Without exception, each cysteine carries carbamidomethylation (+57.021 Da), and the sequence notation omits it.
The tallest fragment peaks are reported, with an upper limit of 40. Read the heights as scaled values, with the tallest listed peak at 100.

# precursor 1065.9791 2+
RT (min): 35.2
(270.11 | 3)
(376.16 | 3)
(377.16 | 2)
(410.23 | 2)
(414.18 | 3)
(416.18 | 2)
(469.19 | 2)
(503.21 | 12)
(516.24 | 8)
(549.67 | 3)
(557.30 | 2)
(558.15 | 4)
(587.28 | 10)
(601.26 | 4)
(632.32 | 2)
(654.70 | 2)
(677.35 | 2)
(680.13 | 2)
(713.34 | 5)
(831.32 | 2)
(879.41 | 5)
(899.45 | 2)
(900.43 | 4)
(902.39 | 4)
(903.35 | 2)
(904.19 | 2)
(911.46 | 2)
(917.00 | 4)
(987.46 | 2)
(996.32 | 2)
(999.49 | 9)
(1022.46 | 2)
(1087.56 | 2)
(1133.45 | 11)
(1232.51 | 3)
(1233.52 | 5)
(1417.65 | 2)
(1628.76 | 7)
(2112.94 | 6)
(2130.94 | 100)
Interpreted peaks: int(ADTQ) at 416.18; b5 at 503.21; y4 at 516.24; y5 at 587.28; b7 at 713.34; y8 at 902.39; y18++ at 1022.46; y10 at 1133.45; y11 at 1232.51; y14 at 1628.76; parent at 2130.94
Suggested sequence: SADTQPLWVACGEEAPDER [90%]
Chemical formula: C89H135N25O34S
Theoretical neutral mass: 2129.9324 Da
Error: +5.3 ppm
Share of listed intensity explained: 65%
Bond coverage: 8 of 18
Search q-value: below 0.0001
Taxon: Brucella abortus
Measured neutral mass: 2129.944 Da
Order taken from the database: A2-Q5, P6-L7, A10-C11, G12-E14, P16-R19

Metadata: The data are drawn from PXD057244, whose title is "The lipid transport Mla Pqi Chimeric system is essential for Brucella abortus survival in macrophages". The sample material stems from Brucella abortus. Experimental condition: material: cell lysate; extract: Strep-tag affinity pull-down of MpcA (MagStrep XT beads). Proteins were digested with trypsin. Measured on timsTOF Pro.